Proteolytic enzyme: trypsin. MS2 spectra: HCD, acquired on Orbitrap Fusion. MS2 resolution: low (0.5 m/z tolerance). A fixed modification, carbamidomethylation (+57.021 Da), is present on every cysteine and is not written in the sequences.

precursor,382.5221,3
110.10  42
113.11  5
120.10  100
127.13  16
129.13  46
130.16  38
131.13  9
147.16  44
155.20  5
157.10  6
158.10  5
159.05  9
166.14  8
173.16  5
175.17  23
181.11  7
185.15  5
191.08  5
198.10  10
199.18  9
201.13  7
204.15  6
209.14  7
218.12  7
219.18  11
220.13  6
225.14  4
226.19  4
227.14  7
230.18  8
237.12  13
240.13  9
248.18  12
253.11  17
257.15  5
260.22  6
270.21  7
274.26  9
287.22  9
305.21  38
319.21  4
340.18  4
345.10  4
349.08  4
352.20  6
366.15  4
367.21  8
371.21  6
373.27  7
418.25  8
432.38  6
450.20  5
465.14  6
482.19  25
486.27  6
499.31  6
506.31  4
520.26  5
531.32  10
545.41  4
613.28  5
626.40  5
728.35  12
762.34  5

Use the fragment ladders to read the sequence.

Converting the precursor at m/z 382.5221 (3+) to neutral mass gives 1144.544 Da.

y ions read from the C-terminal end; the starting point is water plus a proton (19.018):
y1 147.16: +128.14 = K/Q
y2 248.18: +101.02 = T
y3 305.21: +57.03 = G
y4 418.25: +113.04 = L/I
y 762.34: +344.09 = residues left unassigned
Gap from the last y ion to MH+: 383.21 = residues left unassigned

From a start of one proton (1.007), the b ions read from the N-terminal end:
b 499.31: +498.30 = residues left unassigned
b 613.28: +113.97 = N
b 728.35: +115.07 = D

From b 499.31, y 762.34 and the neutral mass: 115.09 = D

What the steps support is [383.21]DNDLGT(K/Q); they leave the rest open. Read L as L or I.

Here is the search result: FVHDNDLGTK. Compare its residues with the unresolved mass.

383.21: FVH, 383.196 by calculation
Calculated mass 1144.551 Da; observed 1144.544 Da.

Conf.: confident, 99%
What each peak is:
120.10	imm F
129.13	y1-H2O
147.16	y1
110.10	imm H
305.21	y3
728.35	b6
248.18	y2
219.18	a2
287.22	y3-H2O
230.18	y2-H2O
418.25	y4
499.31	b4
613.28	b5
762.34	y7